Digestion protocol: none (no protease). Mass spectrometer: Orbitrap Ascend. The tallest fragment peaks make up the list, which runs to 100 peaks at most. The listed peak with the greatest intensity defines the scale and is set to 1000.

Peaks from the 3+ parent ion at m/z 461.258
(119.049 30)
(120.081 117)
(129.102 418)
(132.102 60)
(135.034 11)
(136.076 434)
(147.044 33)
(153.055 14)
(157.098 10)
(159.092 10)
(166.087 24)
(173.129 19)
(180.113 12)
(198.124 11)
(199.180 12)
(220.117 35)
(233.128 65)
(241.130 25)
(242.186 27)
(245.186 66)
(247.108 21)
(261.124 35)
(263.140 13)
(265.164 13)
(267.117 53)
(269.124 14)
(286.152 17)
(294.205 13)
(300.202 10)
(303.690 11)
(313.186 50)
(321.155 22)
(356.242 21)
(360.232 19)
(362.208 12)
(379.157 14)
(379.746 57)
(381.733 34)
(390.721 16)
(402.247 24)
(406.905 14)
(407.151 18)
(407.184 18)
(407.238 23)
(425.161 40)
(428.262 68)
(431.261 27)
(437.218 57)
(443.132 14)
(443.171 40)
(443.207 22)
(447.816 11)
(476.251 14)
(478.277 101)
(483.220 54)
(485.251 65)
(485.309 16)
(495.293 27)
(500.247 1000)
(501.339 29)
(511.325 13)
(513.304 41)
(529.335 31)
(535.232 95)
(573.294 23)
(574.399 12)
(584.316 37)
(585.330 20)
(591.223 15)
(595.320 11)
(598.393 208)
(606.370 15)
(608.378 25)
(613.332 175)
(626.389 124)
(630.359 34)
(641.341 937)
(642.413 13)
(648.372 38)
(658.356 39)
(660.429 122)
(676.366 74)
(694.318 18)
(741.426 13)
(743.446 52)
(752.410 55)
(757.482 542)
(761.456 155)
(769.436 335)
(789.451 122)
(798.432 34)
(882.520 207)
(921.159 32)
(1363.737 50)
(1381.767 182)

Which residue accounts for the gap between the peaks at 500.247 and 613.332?
The gap is 113.085, which matches leucine or isoleucine (L/I), residue mass 113.084.

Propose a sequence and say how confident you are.
#1 REVDIKGVFRY (secure, 99%)

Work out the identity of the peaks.
y3	485.251
y4	584.316
y5	641.341
y6	769.436
y7	882.520
b2	286.152
b4	500.247
b5	613.332
b6	741.426
y2-17	321.155
y6-17	752.410
b2-17	269.124
b4-17	483.220
b5-18	595.320
b6-18(2+)	362.208
b7-18(2+)	390.721
p	1381.767
int GV-28	129.102
int GV	157.098
int IK	242.186
imm. F	120.081
imm. Y	136.076

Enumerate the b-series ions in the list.
b2, b4, b5 and b6.

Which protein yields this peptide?
Sorbitol dehydrogenase (SORD, Q00796), residues 290 to 300.